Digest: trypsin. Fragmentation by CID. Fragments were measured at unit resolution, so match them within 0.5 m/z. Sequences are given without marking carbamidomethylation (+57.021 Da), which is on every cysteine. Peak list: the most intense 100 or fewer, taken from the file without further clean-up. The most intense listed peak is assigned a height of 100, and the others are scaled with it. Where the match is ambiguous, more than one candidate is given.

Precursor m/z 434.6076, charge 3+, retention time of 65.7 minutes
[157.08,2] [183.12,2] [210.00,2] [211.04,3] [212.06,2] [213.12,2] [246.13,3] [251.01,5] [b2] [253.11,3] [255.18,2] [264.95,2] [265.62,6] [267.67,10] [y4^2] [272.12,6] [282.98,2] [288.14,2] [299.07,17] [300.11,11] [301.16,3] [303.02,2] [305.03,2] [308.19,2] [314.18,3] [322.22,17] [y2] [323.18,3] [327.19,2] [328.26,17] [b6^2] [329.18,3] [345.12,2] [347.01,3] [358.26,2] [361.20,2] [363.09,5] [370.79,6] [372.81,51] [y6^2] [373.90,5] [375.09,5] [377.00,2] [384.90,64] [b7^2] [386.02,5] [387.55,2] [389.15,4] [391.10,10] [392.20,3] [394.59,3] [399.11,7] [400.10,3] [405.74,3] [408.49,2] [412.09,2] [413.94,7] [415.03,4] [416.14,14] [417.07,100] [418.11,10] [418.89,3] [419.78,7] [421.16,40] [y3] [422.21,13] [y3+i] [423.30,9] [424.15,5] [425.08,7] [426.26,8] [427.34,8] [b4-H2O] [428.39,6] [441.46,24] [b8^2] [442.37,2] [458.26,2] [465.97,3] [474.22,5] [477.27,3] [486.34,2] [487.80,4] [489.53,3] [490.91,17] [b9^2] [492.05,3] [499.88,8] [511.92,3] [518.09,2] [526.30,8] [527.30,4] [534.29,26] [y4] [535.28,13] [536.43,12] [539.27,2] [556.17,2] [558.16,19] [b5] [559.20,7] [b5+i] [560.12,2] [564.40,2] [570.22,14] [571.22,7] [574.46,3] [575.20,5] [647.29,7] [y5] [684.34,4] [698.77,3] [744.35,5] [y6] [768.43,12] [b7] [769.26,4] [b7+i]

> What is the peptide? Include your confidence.
LHPPLPLLVFR
Confidence in the match: 99%

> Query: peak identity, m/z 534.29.
The ion y4 gives the peak at m/z 534.29; it corresponds to the last 4 residues (LVFR), charge 1+.

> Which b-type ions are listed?
b2, b5, b6, b7, b8 and b9.

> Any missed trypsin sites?
Missed cleavages: none.